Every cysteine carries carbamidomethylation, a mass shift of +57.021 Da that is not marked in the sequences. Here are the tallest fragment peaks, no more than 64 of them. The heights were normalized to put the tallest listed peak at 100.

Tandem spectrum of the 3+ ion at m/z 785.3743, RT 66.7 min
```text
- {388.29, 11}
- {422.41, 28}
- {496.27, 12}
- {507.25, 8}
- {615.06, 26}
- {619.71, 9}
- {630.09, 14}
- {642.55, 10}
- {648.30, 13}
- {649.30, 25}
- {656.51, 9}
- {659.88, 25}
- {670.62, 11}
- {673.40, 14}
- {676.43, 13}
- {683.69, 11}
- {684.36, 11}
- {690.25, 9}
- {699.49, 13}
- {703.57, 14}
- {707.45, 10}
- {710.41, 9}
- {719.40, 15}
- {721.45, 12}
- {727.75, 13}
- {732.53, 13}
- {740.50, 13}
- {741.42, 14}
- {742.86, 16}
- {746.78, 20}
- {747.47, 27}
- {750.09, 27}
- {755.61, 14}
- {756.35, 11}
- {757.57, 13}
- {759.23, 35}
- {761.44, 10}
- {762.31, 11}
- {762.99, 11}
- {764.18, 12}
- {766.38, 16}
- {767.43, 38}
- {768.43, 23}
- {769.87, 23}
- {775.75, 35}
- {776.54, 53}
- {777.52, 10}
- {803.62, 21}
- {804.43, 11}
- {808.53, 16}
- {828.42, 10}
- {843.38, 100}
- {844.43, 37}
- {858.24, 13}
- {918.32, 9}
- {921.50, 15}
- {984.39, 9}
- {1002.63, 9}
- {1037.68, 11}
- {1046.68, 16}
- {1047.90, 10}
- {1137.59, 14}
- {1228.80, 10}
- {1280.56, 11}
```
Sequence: NFASVQGVSLESGSFPSYSAYR at M+1
Match confidence: tentative, 45%
Runners-up: N[Deamidated]FASVQGVSLESGSFPSYSAYR (doubtful, 15%); NFASVQ[Deamidated]GVSLESGSFPSYSAYR (doubtful, 10%); something else (doubtful, 30%)
Observed mass: 2353.101 Da (M+1 peak)
Fragment matches (top candidate):
496.27,y4
843.38,y7
732.53,y13^2+
775.75,y14^2+
918.32,y17^2+
1046.68,y20^2+
803.62,b8
756.35,b15^2+
804.43,b8 isotope
844.43,y7 isotope

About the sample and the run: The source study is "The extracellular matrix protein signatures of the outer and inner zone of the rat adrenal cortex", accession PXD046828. The material is from Rattus norvegicus. Experimental condition: strain: Sprague-Dawley; extract: decellularized extracellular matrix; sex: female. Digested with trypsin. MS instrument: LTQ Orbitrap Velos | fragmentation: CID. Expect fragment mass errors of up to 0.5 m/z.